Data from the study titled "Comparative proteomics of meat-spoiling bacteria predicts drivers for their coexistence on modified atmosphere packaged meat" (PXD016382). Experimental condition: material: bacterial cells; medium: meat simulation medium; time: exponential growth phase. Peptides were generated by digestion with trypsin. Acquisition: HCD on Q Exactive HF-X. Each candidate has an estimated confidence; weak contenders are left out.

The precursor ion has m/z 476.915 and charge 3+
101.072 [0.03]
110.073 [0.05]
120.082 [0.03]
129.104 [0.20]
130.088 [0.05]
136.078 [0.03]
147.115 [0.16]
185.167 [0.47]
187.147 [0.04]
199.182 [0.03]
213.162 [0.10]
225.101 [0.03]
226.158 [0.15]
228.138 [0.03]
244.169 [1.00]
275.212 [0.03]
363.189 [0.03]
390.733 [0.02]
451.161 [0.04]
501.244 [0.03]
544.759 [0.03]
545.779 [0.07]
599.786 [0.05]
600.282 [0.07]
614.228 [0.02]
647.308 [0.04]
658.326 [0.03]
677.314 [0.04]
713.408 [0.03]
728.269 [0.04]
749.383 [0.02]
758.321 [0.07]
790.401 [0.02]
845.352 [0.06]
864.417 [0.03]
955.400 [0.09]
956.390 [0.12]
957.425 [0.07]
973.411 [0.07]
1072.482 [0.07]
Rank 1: LVQSHDYNLDPK
Est. probability: 0.99
Modifications: none
Chemical formula: C63H97N17O21
Explained intensity: 70%
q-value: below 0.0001
Precursor neutral mass: 1427.723 Da
Order not fixed by the main ion series: D6-D10
Marked peaks:
Imm-Q	101.072
Imm-H	110.073
y(1)-H2O+	129.104
y(1)-NH3+	130.088
Imm-Y	136.078
y(1)+	147.115
a(2)+	185.167
b(2)+	213.162
internal SH	225.101
y(2)-H2O+	226.158
internal VQ	228.138
y(2)+	244.169
y(8)++	501.244
y(9)++	544.759
y(10)-H2O++	599.786
y(10)-NH3++	600.282
y(11)++	658.326
y(7)+	864.417